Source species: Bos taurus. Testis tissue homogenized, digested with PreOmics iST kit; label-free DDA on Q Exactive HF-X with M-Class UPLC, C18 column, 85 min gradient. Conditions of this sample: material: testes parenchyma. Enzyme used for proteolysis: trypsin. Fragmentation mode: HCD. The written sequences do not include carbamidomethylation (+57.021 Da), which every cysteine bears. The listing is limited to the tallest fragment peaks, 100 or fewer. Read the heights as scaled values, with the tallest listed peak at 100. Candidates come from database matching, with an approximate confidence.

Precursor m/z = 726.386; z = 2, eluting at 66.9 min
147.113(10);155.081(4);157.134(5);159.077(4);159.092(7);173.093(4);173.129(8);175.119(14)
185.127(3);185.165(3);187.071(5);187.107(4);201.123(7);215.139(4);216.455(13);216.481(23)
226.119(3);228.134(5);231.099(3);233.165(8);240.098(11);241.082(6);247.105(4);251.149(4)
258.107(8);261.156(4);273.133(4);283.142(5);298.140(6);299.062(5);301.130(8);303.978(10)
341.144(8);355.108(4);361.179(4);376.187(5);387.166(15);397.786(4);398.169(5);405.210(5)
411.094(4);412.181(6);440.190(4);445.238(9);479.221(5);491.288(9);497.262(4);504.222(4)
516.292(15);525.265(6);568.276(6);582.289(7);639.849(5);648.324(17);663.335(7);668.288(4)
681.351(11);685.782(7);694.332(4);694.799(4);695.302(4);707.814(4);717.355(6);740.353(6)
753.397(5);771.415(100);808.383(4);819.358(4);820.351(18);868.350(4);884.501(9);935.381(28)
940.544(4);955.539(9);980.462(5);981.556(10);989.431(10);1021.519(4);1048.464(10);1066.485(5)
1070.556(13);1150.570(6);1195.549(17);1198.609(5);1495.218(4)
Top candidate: VGPGADAIPGTPPFR (confidence 99%)
Intensity explained: 34% | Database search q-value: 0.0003 | Protein: Gem-associated protein 5 (GEMIN5, E1BJG3) | Protein's organism: Bos taurus | Order taken from the database: V1-P3, G4-A5, P9-T11, P12-F14
What each peak is:
175.12  y1
516.29  y4
771.42  y7
884.50  y8
955.54  y9
1070.56  y10
1198.61  y12
568.28  b7
681.35  b8
753.40  y7-H2O
479.22  b6-H2O
663.34  b8-H2O
226.12  internal PGA
258.11  internal ADA
283.14  internal GPGA
341.14  internal PGAD
412.18  internal PGADA
525.27  internal PGADAI